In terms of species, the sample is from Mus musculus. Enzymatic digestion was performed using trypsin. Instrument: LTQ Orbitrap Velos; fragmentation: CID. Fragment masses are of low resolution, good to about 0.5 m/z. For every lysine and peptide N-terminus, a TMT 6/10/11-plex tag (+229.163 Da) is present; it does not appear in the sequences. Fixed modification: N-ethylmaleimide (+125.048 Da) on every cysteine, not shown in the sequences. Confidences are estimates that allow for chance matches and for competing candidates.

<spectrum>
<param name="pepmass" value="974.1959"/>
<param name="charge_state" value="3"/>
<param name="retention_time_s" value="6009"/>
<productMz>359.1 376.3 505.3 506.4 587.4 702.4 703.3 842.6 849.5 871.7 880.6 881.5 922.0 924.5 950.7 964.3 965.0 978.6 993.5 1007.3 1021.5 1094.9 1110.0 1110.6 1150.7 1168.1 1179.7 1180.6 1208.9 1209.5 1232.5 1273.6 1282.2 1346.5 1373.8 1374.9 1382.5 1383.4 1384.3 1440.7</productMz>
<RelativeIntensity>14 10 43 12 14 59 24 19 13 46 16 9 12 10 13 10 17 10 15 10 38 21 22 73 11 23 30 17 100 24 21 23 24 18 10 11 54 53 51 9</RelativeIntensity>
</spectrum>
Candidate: EVEDFQPYFKGEIFLDEK (confidence 0.99)
Mods: only the fixed ones
Elemental formula: C129[13C]12H209N24[15N]3O39
Intensity explained: 58%
Taxon: Mus musculus
Stretches of unproven order: Q6-Y8, F9-K10, G11-E12, L15-D16
Marked peaks: b16^2 at 1208.9, b4 at 702.4, b10^2 at 871.7, y2 at 505.3, b13^2 at 1021.5, y8 at 1179.7, b4+i at 703.3, a8 at 1209.5, y15^2 at 1168.1, y14^2 at 1110.0, b14^2 at 1094.9, y16^2 at 1232.5, y10^2 at 842.6, y8+i at 1180.6, y5 at 880.6, y6 at 993.5, b3 at 587.4, b1 at 359.1, b5 at 849.5, y2+i at 506.4, y1 at 376.3, y5+i at 881.5